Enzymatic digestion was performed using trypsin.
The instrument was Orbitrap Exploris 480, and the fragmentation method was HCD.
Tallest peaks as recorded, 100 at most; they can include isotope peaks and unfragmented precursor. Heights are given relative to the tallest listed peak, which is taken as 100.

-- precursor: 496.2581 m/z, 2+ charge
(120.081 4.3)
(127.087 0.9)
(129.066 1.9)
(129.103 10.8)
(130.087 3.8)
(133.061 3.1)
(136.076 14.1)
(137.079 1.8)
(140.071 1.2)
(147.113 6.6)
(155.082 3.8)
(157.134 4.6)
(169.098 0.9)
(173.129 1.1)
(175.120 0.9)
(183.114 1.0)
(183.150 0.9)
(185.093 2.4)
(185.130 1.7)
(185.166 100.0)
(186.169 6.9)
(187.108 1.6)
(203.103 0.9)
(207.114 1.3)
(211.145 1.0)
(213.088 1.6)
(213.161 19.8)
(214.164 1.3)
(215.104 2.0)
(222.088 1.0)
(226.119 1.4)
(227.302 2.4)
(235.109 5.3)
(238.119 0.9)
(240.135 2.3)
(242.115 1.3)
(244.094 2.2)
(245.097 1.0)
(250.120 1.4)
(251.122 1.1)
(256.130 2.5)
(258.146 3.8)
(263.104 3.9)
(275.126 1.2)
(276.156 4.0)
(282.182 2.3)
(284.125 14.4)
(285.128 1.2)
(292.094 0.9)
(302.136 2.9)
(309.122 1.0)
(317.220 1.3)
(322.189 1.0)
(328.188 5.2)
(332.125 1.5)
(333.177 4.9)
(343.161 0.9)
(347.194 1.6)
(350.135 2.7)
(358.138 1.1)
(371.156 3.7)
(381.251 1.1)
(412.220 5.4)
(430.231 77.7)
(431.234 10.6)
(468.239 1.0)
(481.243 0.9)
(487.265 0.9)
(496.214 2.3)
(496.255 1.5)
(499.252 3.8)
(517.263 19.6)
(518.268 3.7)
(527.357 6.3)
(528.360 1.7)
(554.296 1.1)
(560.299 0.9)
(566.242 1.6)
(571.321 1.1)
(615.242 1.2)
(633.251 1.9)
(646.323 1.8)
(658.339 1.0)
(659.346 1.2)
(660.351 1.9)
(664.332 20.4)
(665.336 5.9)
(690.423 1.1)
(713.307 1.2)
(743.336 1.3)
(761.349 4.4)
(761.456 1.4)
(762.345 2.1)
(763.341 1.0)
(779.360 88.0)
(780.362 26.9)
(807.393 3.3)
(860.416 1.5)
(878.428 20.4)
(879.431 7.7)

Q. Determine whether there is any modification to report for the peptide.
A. No reportable modification.

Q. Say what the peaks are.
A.
| m/z | ion |
|---|---|
| 147.113 | y(1) |
| 276.156 | y(2) |
| 333.177 | y(3) |
| 430.231 | y(4) |
| 517.263 | y(5) |
| 664.332 | y(6) |
| 779.360 | y(7) |
| 878.428 | y(8) |
| 213.161 | b(2) |
| 328.188 | b(3) |
| 659.346 | b(6) |
| 129.103 | y(1)-H2O |
| 130.087 | y(1)-NH3 |
| 258.146 | y(2)-H2O |
| 412.220 | y(4)-H2O |
| 499.252 | y(5)-H2O |
| 646.323 | y(6)-H2O |
| 761.349 | y(7)-H2O |
| 860.416 | y(8)-H2O |
| 185.166 | a(2) |
| 127.087 | PG-CO internal |
| 155.082 | PG internal |
| 185.093 | SP internal |
| 187.108 | VD-CO internal |
| 207.114 | FS-CO internal |
| 215.104 | VD internal |
| 235.109 | FS internal |
| 242.115 | SPG internal |
| 263.104 | DF internal |
| 284.125 | PGE internal |
| 332.125 | DFS-H2O internal |
| 350.135 | DFS internal |
| 371.156 | SPGE internal |
| 120.081 | immonium F |
| 186.169 | a(2) isotope |
| 214.164 | b(2) isotope |
| 285.128 | PGE internal isotope |
| 431.234 | y(4) isotope |
| 518.268 | y(5) isotope |
| 665.336 | y(6) isotope |
| 762.345 | y(7)-H2O isotope |
| 780.362 | y(7) isotope |
| 879.431 | y(8) isotope |

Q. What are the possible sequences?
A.
* LVDFSPGEK (prob. 99%)

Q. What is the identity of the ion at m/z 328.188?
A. The peak at m/z 328.188 is b(3): the first 3 residues (LVD), charge 1+.

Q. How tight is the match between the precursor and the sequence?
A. The theoretical value, m/z 496.2584, yields a relative error of -0.6 ppm.

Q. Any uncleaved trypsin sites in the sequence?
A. None were missed.

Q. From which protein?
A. Eukaryotic translation initiation factor 3 subunit B (TIF3B1, Q9C5Z1), residues 254 to 262 (not unique: other genes encoding it, 4).